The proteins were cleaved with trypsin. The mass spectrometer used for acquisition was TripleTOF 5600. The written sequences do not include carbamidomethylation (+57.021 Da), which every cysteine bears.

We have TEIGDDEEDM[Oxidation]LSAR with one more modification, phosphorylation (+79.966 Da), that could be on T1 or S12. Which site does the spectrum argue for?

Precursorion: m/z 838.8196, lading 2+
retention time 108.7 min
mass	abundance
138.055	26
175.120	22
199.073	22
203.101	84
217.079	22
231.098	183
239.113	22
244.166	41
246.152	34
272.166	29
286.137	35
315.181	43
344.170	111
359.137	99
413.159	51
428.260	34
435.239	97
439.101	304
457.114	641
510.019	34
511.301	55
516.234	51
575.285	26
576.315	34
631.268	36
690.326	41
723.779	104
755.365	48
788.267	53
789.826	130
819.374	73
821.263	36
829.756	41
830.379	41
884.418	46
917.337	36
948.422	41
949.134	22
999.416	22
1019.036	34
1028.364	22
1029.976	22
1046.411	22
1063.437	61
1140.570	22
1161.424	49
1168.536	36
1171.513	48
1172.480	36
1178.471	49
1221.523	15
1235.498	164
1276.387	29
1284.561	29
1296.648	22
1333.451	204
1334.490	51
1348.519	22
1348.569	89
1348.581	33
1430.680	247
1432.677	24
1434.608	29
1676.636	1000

site: S12 | peptide: TEIGDDEEDM[Oxidation]LS[Phospho]AR. A fit to b2 at 231.098, y12^2+ at 723.779 and y11 at 1333.451 is obtained with S12 and not with T1.

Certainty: firm, 99%
Matched peaks:
y1 175.120
y2 246.152
y3 413.159
y7 917.337
y9 1161.424
y11 1333.451
y12^2+ 723.779
b2 231.098
b5 516.234
b6 631.268
y3-98 315.181
y4-98 428.260
y6-98 690.326
y7-98 819.374
y8-98 948.422
y8-18 1028.364
y9-98 1063.437
y10-98 1178.471
y11-98 1235.498
y12-98 1348.569
a2 203.101
p-98^2+ 789.826
p 1676.636